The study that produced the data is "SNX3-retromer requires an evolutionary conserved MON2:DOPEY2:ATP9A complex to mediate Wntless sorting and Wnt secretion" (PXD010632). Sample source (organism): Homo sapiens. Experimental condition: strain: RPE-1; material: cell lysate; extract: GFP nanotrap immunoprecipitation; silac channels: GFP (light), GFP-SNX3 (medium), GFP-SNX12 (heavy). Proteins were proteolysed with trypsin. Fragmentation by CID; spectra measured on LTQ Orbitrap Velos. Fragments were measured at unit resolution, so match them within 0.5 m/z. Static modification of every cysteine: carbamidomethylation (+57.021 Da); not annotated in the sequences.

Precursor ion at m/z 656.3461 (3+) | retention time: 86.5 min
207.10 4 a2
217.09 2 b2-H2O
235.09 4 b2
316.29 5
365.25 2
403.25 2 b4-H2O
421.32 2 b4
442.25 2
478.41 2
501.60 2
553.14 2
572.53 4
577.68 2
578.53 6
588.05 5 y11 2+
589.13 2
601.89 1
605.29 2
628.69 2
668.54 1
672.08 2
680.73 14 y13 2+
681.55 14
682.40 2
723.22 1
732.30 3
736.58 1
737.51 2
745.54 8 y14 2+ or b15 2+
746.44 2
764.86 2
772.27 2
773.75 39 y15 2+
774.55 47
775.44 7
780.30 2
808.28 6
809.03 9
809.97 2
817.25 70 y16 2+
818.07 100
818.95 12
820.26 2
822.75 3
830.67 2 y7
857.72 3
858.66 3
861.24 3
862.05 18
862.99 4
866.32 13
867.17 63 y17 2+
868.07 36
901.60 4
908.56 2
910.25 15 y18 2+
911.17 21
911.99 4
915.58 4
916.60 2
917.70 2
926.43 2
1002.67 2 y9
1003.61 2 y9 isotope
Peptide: FSVSGEGEGDATYGK[Label:2H(4)]LTLK[Label:2H(4)] (confident)
Modified residues: a SILAC label on K15 and a SILAC label on K19 | Formula: C86H127[2H]8N21O31 | Error: +1.5 ppm | Matched intensity: 38% | Bond coverage: 8 of 18